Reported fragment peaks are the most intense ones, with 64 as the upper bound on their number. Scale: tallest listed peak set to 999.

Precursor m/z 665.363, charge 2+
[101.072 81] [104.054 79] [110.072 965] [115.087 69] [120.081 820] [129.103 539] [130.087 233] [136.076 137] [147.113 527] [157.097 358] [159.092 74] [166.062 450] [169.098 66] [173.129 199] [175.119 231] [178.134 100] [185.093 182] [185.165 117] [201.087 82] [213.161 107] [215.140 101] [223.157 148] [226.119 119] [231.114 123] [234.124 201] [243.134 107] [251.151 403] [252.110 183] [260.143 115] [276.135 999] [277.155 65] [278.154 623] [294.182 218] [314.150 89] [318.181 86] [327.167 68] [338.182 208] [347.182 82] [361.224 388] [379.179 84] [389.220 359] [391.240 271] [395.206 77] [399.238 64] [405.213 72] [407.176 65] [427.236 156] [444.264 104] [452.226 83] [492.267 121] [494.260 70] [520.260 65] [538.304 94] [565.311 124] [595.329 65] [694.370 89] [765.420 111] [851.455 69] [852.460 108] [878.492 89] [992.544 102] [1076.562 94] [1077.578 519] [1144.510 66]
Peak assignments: y1 at 147.113 | y2 at 294.182 | y4 at 494.260 | y6 at 694.370 | y7 at 765.420 | y8 at 878.492 | y9 at 992.544 | b3 at 338.182 | b4 at 452.226 | b5 at 565.311 | y1-H2O at 129.103 | y1-NH3 at 130.087 | y2-NH3 at 277.155 | y3-H2O at 405.213 | a2 at 173.129 | imm H at 110.072 | imm F at 120.081
Hits: {"TVHNIATVAEFK": 0.99}
PTMs: none
Theoretical neutral mass: 1328.7089 Da
Explained intensity: 35%
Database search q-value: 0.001
Source protein: Thioredoxin II (NCU06556, F5HBN4)
Location: 42-53
Order not shown by the fragments: T1-H3, T7-V8, A9-E10

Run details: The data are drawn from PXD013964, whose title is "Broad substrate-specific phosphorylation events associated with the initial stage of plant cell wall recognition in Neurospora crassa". This sample is of Neurospora crassa origin. Digestion enzyme: trypsin. MS instrument: Q Exactive.